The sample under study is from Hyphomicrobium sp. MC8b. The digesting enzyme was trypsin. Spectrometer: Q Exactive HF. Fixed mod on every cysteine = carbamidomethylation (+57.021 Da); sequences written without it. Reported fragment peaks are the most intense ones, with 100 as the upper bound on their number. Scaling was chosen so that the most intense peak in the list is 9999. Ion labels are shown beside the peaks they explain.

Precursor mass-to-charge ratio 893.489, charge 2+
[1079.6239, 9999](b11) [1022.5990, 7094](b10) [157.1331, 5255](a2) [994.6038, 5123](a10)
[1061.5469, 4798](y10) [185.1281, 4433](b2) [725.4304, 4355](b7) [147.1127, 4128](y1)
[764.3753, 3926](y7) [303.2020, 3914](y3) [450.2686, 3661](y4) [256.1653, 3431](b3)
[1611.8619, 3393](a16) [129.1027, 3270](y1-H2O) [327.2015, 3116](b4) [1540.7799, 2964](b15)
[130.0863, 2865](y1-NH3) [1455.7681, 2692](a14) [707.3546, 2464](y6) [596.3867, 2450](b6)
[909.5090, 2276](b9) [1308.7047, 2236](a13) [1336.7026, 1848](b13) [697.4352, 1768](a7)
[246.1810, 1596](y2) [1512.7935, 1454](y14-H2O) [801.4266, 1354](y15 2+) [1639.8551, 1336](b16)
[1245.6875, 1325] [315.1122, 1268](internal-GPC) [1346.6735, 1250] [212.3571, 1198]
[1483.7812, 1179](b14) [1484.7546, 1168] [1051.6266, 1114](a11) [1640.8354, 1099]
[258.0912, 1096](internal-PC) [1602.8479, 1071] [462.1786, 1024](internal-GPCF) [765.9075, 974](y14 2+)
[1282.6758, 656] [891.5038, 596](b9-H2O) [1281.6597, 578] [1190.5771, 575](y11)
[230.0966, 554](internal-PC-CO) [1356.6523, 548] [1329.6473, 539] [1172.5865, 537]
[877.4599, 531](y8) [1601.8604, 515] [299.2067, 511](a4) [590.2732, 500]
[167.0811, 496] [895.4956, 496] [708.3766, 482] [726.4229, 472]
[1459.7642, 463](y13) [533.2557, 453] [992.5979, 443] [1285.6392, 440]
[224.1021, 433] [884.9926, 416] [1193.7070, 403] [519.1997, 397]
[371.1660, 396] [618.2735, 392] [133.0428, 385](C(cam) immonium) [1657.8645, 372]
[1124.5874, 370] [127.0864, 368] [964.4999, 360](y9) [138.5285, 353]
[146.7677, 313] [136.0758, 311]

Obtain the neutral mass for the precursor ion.
Result 1784.963 Da; calc: (m/z − 1.00728) × 2.

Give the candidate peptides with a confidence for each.
AIAALREPSLGPCFGVK 99%